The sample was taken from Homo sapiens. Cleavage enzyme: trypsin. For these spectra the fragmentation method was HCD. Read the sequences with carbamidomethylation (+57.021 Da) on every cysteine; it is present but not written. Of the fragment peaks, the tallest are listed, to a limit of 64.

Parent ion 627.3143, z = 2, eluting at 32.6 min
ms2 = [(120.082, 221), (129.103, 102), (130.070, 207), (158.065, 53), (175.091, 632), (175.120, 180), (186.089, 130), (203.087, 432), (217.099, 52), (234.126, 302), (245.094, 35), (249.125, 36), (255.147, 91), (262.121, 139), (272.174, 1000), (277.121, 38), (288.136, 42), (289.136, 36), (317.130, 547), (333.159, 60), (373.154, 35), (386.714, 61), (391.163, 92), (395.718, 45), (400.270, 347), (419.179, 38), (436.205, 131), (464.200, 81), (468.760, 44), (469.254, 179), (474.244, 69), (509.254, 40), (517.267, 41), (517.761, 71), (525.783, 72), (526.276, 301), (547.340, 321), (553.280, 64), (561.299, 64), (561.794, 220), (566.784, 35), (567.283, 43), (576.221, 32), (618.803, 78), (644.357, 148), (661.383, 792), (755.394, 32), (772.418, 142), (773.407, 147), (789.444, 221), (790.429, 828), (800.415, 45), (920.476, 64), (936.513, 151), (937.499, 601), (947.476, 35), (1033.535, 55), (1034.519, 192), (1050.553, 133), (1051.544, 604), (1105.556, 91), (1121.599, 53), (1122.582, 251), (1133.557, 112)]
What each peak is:
175.120 y1 +R
272.174 y2 +P
400.270 y3 +K
547.340 y4 +F
661.383 y5 +N
790.429 y6 +Q(+0.98)
395.718 y6++
937.499 y7 +F
469.254 y7++
1051.544 y8 +N
526.276 y8++
1122.582 y9 +A
561.794 y9++
203.087 b2 +MA
317.130 b3 +N
464.200 b4 +F
255.147 y2-NH3
644.357 y5-NH3
773.407 y6-NH3
920.476 y7-NH3
1034.519 y8-NH3
517.761 y8-NH3++
1105.556 y9-NH3
553.280 y9-NH3++
576.221 b5-NH3
175.091 a2
289.136 a3
436.205 a4
618.803 precursor-NH3++
186.089 internal AN
234.126 internal NF-CO
249.125 internal FQ(+0.98)-CO
262.121 internal NF
277.121 internal FQ(+0.98)
333.159 internal ANF
391.163 internal NFQ(+0.98)
120.082 immonium F
Candidate: MANFQ(+0.98)NFKPR, firm, 99%
Modified residues: deamidation on Q5; Calculated monoisotopic mass: 1252.6023 Da; Error: +9.4 ppm; Matched intensity: 83%; Backbone bonds with an ion: 9 of 9; From protein: Hypoxia-inducible factor 1-alpha inhibitor (HIF1AN, Q9NWT6); Position in protein: 108-117; Order not shown by the fragments: none